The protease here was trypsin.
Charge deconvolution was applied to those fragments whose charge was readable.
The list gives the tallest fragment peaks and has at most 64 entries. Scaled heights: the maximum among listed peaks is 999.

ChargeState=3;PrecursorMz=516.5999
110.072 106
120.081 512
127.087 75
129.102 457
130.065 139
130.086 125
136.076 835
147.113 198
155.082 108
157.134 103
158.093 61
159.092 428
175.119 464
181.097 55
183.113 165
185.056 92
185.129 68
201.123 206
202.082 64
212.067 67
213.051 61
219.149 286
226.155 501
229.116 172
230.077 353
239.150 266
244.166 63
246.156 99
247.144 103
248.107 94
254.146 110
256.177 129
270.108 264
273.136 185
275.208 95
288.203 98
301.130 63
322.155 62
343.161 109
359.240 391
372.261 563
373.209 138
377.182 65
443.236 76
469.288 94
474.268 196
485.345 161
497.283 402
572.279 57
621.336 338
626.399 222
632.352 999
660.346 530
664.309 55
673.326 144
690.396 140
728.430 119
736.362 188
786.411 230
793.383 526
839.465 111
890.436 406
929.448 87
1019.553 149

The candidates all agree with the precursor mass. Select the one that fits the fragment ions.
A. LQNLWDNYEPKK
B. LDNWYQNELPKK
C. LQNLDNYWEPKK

Select B (LDNWYQNELPKK).

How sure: 0.99
Annotation: 147.113 = y1, 275.208 = y2, 372.261 = y3, 485.345 = y4, 728.430 = y6, 1019.553 = y8, 660.346 = y10²⁺, 229.116 = b2, 343.161 = b3, 129.102 = y1-H2O, 130.086 = y1-NH3, 839.465 = y7-NH3, 201.123 = a2, 136.076 = imm(Y), 159.092 = imm(W)